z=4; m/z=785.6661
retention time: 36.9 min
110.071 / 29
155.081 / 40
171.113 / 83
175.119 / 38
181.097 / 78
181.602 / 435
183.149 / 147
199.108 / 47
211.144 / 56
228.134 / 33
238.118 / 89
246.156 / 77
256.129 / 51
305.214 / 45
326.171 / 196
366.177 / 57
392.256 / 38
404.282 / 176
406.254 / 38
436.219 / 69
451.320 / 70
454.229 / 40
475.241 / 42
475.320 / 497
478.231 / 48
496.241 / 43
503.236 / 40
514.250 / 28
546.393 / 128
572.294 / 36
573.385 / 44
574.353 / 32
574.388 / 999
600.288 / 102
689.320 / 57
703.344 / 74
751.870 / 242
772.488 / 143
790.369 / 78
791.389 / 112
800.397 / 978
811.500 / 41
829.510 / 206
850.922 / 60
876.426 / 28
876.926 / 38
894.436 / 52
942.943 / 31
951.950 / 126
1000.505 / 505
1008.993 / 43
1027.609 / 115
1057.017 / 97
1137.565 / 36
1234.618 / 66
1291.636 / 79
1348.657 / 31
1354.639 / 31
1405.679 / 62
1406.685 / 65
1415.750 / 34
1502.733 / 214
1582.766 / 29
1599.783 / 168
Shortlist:
1. [TMTpro]-VAVPTGPTPLDSTPPGGGPHPLTGQEEAR (0.99)
Mods: a TMTpro tag on the N-terminus; Explained intensity: 85%; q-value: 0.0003; Source protein: Ubiquitin carboxyl-terminal hydrolase 19 (Usp19, Q3UJD6); Residues: 437-465; Observed mass: 3138.635 Da; Stretches of unproven order: P4-T5, P7-T8, P9-L10, P21-L22, G24-E27
Peak annotations:
ion	m/z
immonium H	110.071
int. GP	155.081
int. AV	171.113
y_1	175.119
int. PT-H2O	181.097
int. PL-CO	183.149
int. PT	199.108
int. PL	211.144
int. PTG-H2O	238.118
y_2	246.156
int. PTG	256.129
tag ion	305.214
int. PLD	326.171
int. PPGGG	366.177
b_1	404.282
int. PTGPT	454.229
b_2	475.320
int. PGGGPH	503.236
int. PLDST	514.250
a_3	546.393
b_3	574.388
y_6	689.320
y_14 2+	703.344
y_15 2+	751.870
b_5	772.488
y_7	790.369
y_16-H2O 2+	791.389
y_16 2+	800.397
b_6-H2O	811.500
b_6	829.510
y_17 2+	850.922
y_18 2+	894.436
y_19-H2O 2+	942.943
y_19 2+	951.950
y_9	1000.505
b_8	1027.609
y_21 2+	1057.017
y_10	1137.565
y_11	1234.618
y_12	1291.636
y_13	1348.657
y_14	1405.679
y_14 13C	1406.685
y_15	1502.733
y_16-NH3	1582.766
y_16	1599.783

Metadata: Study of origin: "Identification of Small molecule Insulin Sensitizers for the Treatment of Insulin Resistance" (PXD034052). Sample: Mus musculus. Conditions of this sample: multiplex: pooled TMTpro-16plex channels of mixed experimental conditions. The sample was digested using trypsin. These are HCD spectra acquired on Orbitrap Eclipse.